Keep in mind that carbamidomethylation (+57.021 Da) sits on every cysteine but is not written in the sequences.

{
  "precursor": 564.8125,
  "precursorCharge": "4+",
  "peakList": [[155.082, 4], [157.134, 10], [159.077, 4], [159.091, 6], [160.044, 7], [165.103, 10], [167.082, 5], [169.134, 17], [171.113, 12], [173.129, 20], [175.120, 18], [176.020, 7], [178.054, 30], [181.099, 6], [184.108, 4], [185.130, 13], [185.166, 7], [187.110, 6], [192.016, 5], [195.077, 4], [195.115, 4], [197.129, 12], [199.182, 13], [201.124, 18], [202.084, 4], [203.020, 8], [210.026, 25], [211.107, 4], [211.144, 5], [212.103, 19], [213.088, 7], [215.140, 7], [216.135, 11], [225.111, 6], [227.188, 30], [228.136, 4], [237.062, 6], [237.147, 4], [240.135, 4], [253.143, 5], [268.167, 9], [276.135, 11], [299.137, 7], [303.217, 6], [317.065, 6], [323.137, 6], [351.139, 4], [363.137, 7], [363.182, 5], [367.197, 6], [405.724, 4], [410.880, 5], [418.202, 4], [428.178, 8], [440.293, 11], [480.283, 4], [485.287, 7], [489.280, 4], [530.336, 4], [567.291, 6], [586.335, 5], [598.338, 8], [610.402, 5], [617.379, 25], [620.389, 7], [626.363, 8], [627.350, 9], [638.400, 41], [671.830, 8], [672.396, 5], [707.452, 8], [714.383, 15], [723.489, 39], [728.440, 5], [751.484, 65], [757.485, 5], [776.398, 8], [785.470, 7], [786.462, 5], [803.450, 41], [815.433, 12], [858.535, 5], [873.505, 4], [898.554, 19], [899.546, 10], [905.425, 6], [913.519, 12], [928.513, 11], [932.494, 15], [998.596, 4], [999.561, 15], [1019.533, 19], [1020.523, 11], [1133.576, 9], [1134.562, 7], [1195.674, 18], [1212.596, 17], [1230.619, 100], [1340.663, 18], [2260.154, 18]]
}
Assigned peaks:
303.217  y2 +RK
530.336  y4 +NI
617.379  y5 +S
803.450  y6 +W
932.494  y7 +E
1019.533  y8 +S
1133.576  y9 +N
567.291  y9++
1230.619  y10 +P
410.880  y10+++
171.113  b2 +LG
440.293  b4 +LR
638.400  b6 +PT
751.484  b7 +I
898.554  b8 +F
1212.596  y10-H2O
1340.663  y11-H2O
620.389  b6-H2O
610.402  a6
723.489  a7
299.137  int PNS
428.178  int PNSE
159.091  immonium W
Best hit: LGLRPTIFQPNSEWSNIRK
Match confidence: almost certain, 99%
Other possibilities: none found
Modifications: none; Error: +1.5 ppm; Matched intensity: 42%; Bond coverage: 13 of 18; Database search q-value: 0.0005; Protein match: CTP synthase 2 (URA8, P38627); Protein's organism: Saccharomyces cerevisiae; Measured neutral mass: 2255.221 Da; Order not fixed by the main ion series: L1-G2, L3-R4, P5-T6, N16-I17, R18-K19

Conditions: Species listed for the study: Chlamydomonas reinhardtii and Saccharomyces cerevisiae. Recorded for this sample: material: cell lysate; medium: full medium with 2% glucose; extract: GFP-Trap co-immunoprecipitation, on-bead tryptic digest. Proteolysis was carried out with trypsin. The data come from Q Exactive HF. Multiply charged fragments may be listed at their singly charged m/z, since the data were charge-deconvoluted.